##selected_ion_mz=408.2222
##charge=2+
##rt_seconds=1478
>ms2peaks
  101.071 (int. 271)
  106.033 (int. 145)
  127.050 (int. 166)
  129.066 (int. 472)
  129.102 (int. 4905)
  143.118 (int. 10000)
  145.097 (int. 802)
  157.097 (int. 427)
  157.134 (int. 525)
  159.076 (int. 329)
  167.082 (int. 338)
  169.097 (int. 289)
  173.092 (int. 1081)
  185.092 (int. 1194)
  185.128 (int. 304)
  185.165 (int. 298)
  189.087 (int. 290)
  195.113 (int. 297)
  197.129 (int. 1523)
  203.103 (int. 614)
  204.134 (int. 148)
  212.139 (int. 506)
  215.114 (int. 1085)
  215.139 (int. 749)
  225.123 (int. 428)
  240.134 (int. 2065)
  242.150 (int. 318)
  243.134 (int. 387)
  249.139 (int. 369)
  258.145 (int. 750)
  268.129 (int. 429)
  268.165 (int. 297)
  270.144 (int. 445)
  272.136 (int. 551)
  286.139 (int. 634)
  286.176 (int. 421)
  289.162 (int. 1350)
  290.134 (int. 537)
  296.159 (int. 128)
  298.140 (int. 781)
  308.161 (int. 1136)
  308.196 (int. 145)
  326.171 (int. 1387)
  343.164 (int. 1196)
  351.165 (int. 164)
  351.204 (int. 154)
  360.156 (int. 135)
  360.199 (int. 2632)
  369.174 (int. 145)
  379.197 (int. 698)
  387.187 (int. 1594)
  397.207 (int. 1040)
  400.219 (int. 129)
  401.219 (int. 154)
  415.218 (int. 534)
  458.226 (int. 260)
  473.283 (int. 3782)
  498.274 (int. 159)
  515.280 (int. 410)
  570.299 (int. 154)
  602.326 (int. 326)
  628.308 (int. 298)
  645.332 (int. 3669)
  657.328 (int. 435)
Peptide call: GID[+57.0215]LANR 0.55; or something unlisted 0.45
Measured neutral mass: 814.430 Da
Assigned peaks: 289.162 is y_2; 360.199 is y_3; 473.283 is y_4; 645.332 is y_5; 343.164 is b_3; 272.136 is y_2-NH3; 628.308 is y_5-NH3; 143.118 is a_2; 157.134 is internal-LA-CO; 185.128 is internal-LA; 258.145 is internal-ID[+57.0215]-CO; 286.139 is internal-ID[+57.0215]

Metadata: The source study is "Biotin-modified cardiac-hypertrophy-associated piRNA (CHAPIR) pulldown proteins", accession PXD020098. The sample comes from Mus musculus. Conditions of this sample: material: cardiomyocytes; treatment: biotinylated CHAPIR piRNA pull-down; time: 48 h after transfection; extract: streptavidin bead pull-down, whole gel lane. The protease here was trypsin. Measurements were performed with Q Exactive as the instrument.